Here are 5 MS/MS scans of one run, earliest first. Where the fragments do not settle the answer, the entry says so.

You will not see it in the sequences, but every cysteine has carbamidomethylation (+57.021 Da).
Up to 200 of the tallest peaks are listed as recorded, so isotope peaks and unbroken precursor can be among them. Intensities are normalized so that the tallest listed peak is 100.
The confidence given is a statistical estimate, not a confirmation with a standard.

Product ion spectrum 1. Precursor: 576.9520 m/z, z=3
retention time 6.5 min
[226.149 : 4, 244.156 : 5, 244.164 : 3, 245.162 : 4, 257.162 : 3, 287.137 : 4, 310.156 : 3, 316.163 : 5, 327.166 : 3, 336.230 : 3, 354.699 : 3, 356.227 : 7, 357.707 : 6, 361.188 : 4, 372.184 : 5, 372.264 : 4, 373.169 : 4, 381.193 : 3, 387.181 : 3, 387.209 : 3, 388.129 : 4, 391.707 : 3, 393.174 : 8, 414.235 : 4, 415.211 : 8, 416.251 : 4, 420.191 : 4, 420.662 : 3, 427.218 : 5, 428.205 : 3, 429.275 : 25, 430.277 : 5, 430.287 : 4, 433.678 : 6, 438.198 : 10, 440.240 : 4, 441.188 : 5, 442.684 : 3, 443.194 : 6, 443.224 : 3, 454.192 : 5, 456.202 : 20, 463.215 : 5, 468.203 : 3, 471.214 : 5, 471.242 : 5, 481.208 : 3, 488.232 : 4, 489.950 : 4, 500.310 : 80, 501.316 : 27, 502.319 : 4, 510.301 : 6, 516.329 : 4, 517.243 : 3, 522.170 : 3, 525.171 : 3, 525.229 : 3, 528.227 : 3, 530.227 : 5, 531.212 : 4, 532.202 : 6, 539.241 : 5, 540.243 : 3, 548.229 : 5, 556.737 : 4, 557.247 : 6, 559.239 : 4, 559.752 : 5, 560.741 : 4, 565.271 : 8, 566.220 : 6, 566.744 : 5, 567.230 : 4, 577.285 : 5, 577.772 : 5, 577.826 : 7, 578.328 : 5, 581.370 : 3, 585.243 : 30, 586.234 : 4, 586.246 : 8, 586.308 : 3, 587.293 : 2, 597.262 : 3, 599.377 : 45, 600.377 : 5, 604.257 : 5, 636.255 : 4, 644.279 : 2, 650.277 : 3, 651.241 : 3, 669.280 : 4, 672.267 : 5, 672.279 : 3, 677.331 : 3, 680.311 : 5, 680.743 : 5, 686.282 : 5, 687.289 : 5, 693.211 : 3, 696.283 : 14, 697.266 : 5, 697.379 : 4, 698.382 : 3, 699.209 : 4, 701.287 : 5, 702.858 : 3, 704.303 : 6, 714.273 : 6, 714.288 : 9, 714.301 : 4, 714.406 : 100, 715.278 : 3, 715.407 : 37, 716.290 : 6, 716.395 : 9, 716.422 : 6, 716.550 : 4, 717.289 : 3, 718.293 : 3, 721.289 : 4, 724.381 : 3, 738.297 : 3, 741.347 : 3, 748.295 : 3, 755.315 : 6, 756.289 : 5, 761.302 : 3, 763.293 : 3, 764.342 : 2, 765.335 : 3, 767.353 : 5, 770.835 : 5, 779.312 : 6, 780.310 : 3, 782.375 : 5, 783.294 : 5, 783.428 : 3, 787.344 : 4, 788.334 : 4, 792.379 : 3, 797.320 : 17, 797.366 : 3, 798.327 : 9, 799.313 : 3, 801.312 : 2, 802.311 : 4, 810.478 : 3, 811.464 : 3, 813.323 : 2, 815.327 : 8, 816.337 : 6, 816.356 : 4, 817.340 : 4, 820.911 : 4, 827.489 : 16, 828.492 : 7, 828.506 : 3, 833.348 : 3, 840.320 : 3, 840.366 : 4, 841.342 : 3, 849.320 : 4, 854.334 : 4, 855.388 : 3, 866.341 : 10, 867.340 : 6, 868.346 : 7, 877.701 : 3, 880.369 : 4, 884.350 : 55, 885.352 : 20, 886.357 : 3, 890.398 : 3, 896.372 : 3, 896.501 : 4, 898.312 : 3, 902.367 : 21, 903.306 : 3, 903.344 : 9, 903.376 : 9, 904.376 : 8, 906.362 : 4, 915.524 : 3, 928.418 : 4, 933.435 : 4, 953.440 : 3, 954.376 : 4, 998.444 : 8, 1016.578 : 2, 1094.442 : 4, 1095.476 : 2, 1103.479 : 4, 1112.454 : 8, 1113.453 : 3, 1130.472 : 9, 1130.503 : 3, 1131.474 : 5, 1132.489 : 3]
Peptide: [-18.0106]-ESKEEETSIDVAGKPK, 60%
Ion assignments: y2 244.164, b3 327.166, internal VAGK 356.227, y7(2+) 357.707, y3 372.264, internal KEE 387.181, internal EEE 388.129, internal SIDV 415.211, y4 429.275, y4 13C 430.277, b4-H2O 438.198, b8-H2O(2+) 442.684, b4 456.202, y5 500.310, y5 13C 501.316, y5 13C2 502.319, b10-H2O(2+) 556.737, a5 557.247, b5 585.243, b5 13C 586.246, y6 599.377, y6 13C 600.377, b6-H2O 696.283, b6-NH3 697.266, y7-NH3 697.379, y7-NH3 13C 698.382, b6 714.288, y7 714.406, y7 13C 715.407, b7-H2O 797.320, b7-H2O 13C 798.327, y8-NH3 810.478, b7 815.327, b7 13C 816.337, b7 13C2 817.340, y8 827.489, y8 13C 828.492, b8-H2O 884.350, b8-H2O 13C 885.352, b8-H2O 13C2 886.357, y9-H2O 896.501, b8 902.367, b8 13C 903.376, b8 13C2 904.376, b9-NH3 998.444, b10-H2O 1112.454, b10-H2O 13C 1113.453, b10 1130.472, b10 13C 1131.474

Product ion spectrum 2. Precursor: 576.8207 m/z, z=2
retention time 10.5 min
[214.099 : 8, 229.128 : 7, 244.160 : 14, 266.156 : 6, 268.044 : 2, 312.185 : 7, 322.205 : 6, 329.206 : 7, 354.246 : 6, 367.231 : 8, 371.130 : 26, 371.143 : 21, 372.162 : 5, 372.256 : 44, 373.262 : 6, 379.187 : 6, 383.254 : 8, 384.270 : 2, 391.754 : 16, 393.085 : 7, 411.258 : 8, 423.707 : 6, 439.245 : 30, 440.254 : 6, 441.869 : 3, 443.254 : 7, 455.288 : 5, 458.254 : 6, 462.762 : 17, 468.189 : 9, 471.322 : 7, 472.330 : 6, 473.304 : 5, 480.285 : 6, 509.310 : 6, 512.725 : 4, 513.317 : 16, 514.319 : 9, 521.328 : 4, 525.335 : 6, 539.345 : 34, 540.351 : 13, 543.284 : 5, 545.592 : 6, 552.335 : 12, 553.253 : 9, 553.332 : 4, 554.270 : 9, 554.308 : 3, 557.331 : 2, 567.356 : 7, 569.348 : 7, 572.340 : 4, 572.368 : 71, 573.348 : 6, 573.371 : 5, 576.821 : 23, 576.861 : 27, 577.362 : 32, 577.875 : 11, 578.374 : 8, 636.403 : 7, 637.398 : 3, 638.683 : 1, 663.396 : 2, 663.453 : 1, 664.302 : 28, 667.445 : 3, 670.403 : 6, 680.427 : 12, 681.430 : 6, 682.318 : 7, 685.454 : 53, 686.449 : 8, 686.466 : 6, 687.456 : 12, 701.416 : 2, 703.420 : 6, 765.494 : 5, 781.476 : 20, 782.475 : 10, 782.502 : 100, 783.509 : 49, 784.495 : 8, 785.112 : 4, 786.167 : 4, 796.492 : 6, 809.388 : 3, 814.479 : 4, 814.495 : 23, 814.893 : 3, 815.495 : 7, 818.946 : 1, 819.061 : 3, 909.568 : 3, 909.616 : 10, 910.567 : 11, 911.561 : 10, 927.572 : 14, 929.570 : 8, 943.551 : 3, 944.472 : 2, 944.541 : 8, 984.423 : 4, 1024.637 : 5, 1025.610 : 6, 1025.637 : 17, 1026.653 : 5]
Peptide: [-18.0106]-EVCPLTVKPK, 70%
Ion assignments: y2 244.160, y3-H2O 354.246, b3 371.143, y3 372.256, y3 13C 373.262, y7(2+) 391.754, internal PLTV 411.258, y8-H2O(2+) 462.762, b4 468.189, y4 471.322, internal PLTVK 539.345, internal PLTVK 13C 540.351, y5 572.368, y5 13C 573.371, p(2+) 576.821, internal PLTVKP 636.403, b6-H2O 664.302, y6-H2O 667.445, b6 682.318, y6 685.454, y7-NH3 765.494, y7 782.502, y7 13C 783.509

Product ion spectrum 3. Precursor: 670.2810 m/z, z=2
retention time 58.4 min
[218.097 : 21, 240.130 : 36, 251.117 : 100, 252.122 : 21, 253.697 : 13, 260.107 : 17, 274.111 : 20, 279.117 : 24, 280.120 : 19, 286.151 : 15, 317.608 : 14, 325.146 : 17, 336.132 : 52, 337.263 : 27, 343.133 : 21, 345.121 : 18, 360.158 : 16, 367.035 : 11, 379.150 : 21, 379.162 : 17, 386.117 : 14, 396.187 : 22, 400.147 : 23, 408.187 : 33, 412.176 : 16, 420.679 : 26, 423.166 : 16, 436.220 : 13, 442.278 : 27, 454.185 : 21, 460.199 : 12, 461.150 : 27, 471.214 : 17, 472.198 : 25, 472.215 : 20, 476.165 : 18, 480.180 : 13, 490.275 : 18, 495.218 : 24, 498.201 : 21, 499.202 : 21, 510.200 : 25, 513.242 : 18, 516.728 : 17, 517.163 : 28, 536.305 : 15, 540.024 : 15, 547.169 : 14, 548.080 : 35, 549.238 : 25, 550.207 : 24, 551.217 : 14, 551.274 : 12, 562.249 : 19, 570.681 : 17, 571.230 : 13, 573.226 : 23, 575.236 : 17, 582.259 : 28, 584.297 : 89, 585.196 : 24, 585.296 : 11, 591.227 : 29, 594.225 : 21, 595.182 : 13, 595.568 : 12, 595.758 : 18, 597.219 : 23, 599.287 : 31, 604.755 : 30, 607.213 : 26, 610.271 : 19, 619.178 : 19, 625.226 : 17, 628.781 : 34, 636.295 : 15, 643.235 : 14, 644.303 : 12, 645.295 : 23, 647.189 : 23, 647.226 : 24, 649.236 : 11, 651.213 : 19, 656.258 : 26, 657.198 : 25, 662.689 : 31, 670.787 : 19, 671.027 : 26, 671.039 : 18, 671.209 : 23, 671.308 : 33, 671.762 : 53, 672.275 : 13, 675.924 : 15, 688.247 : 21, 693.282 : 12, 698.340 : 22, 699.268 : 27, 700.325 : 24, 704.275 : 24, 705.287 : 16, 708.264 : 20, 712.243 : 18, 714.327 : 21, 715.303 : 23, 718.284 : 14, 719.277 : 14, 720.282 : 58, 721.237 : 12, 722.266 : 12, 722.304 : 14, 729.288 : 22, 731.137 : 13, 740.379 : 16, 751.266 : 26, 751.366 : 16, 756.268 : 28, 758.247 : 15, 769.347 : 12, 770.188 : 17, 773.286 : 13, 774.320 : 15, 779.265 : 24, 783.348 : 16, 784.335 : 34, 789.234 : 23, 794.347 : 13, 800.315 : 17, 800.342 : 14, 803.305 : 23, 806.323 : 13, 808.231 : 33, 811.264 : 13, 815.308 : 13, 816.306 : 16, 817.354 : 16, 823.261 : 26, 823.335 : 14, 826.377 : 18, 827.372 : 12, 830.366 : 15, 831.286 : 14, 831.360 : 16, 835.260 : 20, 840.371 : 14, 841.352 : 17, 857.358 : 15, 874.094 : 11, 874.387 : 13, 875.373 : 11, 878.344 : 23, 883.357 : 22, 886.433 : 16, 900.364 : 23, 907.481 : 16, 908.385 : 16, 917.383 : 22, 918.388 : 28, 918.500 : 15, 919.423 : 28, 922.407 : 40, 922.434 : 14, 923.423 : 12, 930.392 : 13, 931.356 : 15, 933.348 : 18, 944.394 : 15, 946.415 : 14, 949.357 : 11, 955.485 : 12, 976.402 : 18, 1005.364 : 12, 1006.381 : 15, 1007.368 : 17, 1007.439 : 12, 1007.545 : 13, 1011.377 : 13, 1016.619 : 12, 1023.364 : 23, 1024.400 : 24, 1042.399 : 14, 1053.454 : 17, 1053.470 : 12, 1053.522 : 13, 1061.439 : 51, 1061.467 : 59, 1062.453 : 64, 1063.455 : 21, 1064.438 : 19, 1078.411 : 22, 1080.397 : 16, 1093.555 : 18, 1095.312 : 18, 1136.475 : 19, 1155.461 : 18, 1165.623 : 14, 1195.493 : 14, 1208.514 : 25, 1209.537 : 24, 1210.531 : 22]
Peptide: MFGSSMDLGN[-17.0265]LGQ, 20%; else MFGSSMDLGNLGQ[-17.0265], 5%
Ion assignments (first sequence): a2 251.117, a2 13C 252.122, b2 279.117, b3 336.132, y4-H2O 396.187, b4 423.166, y5-NH3 454.185, y5 471.214, b5 510.200, y6 584.297, y6 13C 585.296, b7 756.268, y8 830.366, y9-NH3 900.364, y9 917.383, b10-H2O 1005.364, b10-NH3 1006.381, y11 1061.467, b11 1136.475, y12 1208.514

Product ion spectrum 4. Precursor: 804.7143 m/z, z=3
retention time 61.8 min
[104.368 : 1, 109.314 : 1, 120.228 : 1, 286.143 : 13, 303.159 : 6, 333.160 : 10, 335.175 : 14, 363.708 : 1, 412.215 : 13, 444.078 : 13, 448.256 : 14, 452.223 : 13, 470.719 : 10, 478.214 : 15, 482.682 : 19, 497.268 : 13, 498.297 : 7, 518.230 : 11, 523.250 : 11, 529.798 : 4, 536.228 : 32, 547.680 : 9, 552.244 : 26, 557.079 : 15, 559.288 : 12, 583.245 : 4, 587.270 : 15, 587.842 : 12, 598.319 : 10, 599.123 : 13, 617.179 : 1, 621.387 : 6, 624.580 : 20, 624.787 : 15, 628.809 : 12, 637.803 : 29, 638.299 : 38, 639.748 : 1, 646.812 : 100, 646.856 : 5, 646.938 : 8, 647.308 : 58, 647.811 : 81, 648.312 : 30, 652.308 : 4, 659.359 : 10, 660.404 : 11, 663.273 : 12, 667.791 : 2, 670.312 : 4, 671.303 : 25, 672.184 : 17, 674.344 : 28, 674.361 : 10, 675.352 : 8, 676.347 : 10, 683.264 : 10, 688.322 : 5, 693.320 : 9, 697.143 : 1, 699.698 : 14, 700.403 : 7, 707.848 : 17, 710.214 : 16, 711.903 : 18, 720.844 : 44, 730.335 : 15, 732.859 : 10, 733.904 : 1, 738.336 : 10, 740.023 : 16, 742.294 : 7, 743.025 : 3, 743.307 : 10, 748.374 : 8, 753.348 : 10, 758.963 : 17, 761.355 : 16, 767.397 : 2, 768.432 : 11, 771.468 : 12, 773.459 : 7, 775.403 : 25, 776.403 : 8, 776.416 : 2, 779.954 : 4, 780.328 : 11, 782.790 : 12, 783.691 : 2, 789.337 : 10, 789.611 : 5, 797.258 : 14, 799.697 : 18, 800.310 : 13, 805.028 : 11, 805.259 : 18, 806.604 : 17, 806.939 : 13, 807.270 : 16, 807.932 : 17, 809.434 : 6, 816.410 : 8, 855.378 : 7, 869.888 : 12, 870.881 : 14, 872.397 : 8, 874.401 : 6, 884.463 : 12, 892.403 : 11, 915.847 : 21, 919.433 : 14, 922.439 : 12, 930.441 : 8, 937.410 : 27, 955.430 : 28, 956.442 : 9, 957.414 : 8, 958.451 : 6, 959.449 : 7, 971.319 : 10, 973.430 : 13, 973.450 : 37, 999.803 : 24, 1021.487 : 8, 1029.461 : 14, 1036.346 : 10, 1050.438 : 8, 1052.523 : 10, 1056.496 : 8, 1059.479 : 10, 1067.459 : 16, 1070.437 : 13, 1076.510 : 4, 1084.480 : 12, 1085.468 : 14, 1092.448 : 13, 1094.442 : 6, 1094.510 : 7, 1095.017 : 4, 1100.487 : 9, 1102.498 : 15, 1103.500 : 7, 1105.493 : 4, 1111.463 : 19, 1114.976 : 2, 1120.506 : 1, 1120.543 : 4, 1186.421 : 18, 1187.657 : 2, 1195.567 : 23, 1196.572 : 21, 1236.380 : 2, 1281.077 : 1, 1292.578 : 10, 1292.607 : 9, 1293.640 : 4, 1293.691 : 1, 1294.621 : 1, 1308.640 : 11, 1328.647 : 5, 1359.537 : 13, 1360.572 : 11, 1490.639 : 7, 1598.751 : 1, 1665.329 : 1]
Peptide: NPISEETTTFPTGDFTPEIGMK, 90%
Ion assignments: y3 335.175, b4 412.215, y4 448.256, b5-H2O 523.250, y5-H2O 559.288, y12-H2O(2+) 637.803, y12-NH3(2+) 638.299, y12(2+) 646.812, y12(2+) 13C 647.308, y12(2+) 13C2 647.811, y12(2+) 13C3 648.312, b6 670.312, y6 674.361, b7-H2O 753.348, y7 775.403, y7 13C 776.403, b8-NH3 855.378, b8 872.397, b9-H2O 955.430, b9 973.450, y10-H2O 1076.510, y10 1094.510, b10-H2O 1102.498, b10-H2O 13C 1103.500, b10 1120.506, y11 1195.567, y11 13C 1196.572, y12 1292.607, b14 1490.639

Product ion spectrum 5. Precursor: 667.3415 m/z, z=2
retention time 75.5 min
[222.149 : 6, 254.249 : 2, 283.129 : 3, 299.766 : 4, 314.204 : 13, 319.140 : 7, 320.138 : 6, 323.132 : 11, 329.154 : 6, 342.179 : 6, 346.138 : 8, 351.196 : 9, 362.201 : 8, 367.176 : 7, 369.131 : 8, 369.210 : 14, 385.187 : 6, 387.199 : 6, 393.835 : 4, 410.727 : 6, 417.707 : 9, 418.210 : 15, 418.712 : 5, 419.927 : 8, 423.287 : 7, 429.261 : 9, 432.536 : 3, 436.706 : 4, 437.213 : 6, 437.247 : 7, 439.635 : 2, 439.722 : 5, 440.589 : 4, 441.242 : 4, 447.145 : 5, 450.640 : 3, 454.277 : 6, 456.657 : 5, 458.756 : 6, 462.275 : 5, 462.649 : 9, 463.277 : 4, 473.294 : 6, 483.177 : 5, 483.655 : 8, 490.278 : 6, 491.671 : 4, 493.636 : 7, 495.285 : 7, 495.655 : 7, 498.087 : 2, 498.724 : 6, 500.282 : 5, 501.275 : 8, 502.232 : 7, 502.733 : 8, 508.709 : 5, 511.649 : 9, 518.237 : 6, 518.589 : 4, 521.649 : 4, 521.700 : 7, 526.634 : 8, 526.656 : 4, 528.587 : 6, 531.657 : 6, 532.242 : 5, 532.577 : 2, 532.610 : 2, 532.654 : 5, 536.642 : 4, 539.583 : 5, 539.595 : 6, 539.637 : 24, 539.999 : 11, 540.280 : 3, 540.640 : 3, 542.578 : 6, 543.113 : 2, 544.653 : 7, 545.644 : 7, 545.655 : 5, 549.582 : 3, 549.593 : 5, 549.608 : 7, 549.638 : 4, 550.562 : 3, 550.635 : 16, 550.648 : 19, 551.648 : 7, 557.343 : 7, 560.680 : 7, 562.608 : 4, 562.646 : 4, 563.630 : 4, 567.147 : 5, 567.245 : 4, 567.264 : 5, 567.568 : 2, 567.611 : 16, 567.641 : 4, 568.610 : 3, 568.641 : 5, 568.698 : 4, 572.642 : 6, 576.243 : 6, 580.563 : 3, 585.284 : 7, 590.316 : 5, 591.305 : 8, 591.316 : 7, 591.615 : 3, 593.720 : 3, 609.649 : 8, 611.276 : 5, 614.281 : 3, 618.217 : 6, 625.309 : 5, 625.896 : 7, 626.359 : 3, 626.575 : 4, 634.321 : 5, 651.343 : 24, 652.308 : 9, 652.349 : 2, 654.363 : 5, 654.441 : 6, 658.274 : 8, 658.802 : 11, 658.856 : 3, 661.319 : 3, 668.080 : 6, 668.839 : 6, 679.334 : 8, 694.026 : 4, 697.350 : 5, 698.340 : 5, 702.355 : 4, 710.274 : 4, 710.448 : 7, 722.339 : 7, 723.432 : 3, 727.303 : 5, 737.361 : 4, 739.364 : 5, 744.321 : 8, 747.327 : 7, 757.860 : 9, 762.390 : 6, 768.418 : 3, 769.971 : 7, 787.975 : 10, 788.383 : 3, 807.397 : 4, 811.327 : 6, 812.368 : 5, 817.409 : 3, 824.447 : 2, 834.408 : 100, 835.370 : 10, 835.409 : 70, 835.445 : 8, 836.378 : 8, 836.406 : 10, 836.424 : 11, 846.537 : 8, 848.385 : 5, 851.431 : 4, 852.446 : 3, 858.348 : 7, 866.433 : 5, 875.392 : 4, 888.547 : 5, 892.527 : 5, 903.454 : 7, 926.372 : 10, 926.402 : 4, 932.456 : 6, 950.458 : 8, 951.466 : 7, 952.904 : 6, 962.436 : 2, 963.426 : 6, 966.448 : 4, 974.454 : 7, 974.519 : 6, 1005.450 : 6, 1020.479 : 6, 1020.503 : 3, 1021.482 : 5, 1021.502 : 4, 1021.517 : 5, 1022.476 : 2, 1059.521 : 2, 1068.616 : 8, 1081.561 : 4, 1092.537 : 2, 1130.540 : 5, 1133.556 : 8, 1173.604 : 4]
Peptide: SLLWPGLTFYH, 45%
Ion assignments: b3 314.204, y2 319.140, y7(2+) 417.707, b4 500.282, y4 567.245, a6 626.359, b6 654.363, y6 737.361, y7 834.408, y7 13C 835.409, y7 13C2 836.406, y8 1020.479, y8 13C 1021.482, y8 13C2 1022.476, y9 1133.556

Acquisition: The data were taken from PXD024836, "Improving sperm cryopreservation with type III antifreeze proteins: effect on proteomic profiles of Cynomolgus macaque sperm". Recorded for this sample: organism: Macaca fascicularis; material: sperm. Proteins were digested with trypsin. Measurements were performed with timsTOF Pro as the instrument.